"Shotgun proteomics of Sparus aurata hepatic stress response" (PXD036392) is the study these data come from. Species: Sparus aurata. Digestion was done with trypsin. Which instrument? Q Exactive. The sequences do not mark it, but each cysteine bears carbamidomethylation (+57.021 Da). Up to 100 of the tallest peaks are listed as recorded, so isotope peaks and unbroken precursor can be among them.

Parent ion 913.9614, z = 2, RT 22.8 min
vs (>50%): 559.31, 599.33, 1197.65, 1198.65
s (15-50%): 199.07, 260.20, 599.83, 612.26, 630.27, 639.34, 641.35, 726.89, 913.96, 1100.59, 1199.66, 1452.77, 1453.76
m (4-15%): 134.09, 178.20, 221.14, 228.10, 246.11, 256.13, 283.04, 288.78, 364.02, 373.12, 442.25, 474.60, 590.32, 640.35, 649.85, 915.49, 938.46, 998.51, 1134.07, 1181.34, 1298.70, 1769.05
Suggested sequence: SASEPGTPPQTSKPSDLK
Estimated confidence: 90%
Mods: none | Precursor error: +1.4 ppm | Cleavages seen: 7 of 17 | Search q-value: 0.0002 | Organism: Sparus aurata | Order not shown by the fragments: S1-S3, P5-G6, P9-K13, P14-D16, L17-K18
Annotation: 1197.65 y11; 1198.65 y11 isotope; 599.33 y11(2+); 559.31 y5; 599.83 y11(2+) isotope; 1452.77 y14; 260.20 y2; 1199.66 y11 2nd isotope; 612.26 b7-H2O; 630.27 b7; 1100.59 y10; 726.89 y14(2+); 639.34 internal-PPQTSK; 1453.76 y14 isotope; 913.96 precursor(2+); 640.35 internal-PPQTSK isotope; 590.32 y11-H2O(2+); 649.85 y12(2+); 256.13 internal-PGT; 228.10 b3-H2O; 1298.70 y12; 246.11 b3